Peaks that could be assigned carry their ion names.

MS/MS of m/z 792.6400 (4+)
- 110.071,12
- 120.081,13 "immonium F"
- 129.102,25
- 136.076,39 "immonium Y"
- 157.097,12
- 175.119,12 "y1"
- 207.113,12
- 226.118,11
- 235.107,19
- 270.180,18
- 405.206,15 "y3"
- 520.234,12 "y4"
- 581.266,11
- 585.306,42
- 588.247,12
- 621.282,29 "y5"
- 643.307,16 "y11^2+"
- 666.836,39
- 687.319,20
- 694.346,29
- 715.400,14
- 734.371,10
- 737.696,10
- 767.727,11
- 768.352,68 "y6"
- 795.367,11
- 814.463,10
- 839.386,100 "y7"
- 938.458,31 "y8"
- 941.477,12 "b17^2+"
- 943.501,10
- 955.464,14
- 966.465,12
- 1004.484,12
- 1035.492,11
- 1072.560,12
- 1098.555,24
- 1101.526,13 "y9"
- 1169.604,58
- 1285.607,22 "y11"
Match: QQGRVEILANDQGNRTTPSYVAFTDTER via the M+1 peak
Probability correct: 0.70
Other candidates: QQGRVEILAN(+0.98)DQGNRTTPSYVAFTDTER [0.05]; QQGRVEILANDQGN(+0.98)RTTPSYVAFTDTER [0.05]

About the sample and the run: Material from Homo sapiens was analysed. Note that fragmentation was by HCD.